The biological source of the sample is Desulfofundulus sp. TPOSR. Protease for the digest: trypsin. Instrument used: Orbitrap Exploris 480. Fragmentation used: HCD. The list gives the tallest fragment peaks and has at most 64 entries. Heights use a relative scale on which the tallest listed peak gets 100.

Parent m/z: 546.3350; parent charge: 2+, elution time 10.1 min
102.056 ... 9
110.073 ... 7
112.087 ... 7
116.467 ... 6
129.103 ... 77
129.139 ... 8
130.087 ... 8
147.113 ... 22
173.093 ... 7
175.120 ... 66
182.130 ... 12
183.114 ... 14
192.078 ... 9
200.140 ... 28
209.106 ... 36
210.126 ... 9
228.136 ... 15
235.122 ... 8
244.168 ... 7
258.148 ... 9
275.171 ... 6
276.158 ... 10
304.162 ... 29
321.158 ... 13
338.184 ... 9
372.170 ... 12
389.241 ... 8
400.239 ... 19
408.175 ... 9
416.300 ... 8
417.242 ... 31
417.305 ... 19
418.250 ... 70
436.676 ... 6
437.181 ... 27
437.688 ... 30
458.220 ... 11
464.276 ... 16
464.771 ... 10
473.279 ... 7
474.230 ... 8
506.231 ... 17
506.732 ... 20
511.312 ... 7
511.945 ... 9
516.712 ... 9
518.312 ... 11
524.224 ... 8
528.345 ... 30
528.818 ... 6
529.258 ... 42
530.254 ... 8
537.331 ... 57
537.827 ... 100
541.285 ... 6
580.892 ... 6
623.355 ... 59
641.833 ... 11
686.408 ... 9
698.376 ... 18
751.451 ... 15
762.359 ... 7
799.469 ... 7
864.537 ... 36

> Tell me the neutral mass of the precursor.
(m/z − 1.00728) × 2 = 1090.655 Da.

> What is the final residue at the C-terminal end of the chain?
Lysine, symbol K.

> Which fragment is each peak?
y1 147.113, y2 276.158, y3 389.241, y5 623.355, y6 751.451, y7 864.537, b2 228.136, b8^2 473.279, y1-H2O 129.103, y1-NH3 130.087, y2-H2O 258.148, b2-H2O 210.126, b6-NH3 686.408, b8-H2O^2 464.276, b8-NH3^2 464.771, a2 200.140, prec-H2O^2 537.331, prec-NH3^2 537.827, E immonium 102.056, H immonium 110.073

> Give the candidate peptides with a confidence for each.
- QVIKPHLEK | firm

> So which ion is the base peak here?
m/z 537.827 is identified as prec-NH3^2, representing the whole peptide after loss of ammonia.